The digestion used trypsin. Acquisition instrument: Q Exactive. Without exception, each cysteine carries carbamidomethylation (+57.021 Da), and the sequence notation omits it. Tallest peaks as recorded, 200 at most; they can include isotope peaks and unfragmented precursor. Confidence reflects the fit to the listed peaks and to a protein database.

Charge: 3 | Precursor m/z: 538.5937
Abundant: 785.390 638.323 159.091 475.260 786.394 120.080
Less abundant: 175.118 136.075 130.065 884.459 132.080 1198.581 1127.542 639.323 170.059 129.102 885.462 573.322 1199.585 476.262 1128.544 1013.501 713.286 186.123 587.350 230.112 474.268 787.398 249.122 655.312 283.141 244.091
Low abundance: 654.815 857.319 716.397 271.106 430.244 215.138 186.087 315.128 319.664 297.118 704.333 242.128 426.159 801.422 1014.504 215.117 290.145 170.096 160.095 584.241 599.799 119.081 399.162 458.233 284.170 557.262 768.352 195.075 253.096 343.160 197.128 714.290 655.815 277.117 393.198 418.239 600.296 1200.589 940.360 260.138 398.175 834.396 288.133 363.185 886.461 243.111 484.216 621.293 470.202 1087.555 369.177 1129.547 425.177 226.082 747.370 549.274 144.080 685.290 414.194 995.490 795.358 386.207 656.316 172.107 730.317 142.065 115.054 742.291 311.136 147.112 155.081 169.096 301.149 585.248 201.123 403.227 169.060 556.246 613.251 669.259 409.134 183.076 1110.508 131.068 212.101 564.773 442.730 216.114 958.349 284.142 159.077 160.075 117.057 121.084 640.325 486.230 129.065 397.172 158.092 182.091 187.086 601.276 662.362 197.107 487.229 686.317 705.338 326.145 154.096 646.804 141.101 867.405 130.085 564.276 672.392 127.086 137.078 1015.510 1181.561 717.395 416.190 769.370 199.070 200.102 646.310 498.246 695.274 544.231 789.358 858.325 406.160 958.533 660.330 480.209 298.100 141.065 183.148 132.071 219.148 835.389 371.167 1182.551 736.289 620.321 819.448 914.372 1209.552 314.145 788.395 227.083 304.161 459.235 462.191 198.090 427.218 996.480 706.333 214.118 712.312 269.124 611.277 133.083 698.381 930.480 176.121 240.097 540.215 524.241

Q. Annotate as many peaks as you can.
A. y1 +R at 175.12, y2 +D at 290.15, y3 +K at 418.24, y4 +G at 475.26, y5 +Y at 638.32, y5(2+) at 319.66, y6 +F at 785.39, y6(2+) at 393.20, y7 +V at 884.46, y7(2+) at 442.73, y8 +E at 1013.50, y9 +N at 1127.54, y9(2+) at 564.28, y10 +A at 1198.58, y10(2+) at 599.80, b2 +WT at 288.13, b3 +Q at 416.19, b5 +AN at 601.28, b6 +E at 730.32, y1-NH3 at 158.09, y4-NH3 at 458.23, y5-NH3 at 621.29, y8-H2O at 995.49, y8-NH3 at 996.48, y8-H2O(2+) at 498.25, y9-NH3 at 1110.51, y10-NH3 at 1181.56, y11-H2O(2+) at 654.82, y11-NH3(2+) at 655.31, b3-NH3 at 399.16, b4-NH3 at 470.20, b5-NH3 at 584.24, b6-NH3 at 713.29, a2 at 260.14, int. QA-CO at 172.11, int. AN at 186.09, int. GK at 186.12, int. QA at 200.10, int. TQ-H2O at 212.10, int. NE-H2O at 226.08, int. TQ at 230.11, int. NE at 244.09, int. FY-CO at 283.14, int. ANE-H2O at 297.12, int. TQA at 301.15, int. FY at 311.14, int. QAN at 314.15, int. ANE at 315.13, int. NEV at 343.16, int. ANEV at 414.19, Imm-F at 120.08, Imm-Y at 136.08, Imm-W at 159.09, Imm-F isotope at 121.08, Imm-Y isotope at 137.08, Imm-W isotope at 160.10, y1 isotope at 176.12, int. NE-H2O isotope at 227.08, int. FY-CO isotope at 284.14, y4-NH3 isotope at 459.24, y4 isotope at 476.26, b5-NH3 isotope at 585.25, y10(2+) isotope at 600.30, y5 isotope at 639.32, y5 2nd isotope at 640.33, y11-NH3(2+) isotope at 655.82, y11-NH3(2+) 2nd isotope at 656.32, b6-NH3 isotope at 714.29, y6 isotope at 786.39, y6 2nd isotope at 787.40, y6 3rd isotope at 788.40, y7 isotope at 885.46, y7 2nd isotope at 886.46, y8 isotope at 1014.50, y8 2nd isotope at 1015.51, y9 isotope at 1128.54, y9 2nd isotope at 1129.55, y10 isotope at 1199.59, y10 2nd isotope at 1200.59

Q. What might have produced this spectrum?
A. WTQANEVFYGKDR
P(correct): 99%
Runners-up: none

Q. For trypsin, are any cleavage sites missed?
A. Missed cleavages: 1; C-terminal to K11.

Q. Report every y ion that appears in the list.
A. y1, y2, y3, y4, y5, y6, y7, y8, y9 and y10.

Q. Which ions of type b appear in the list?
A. b2, b3, b5 and b6.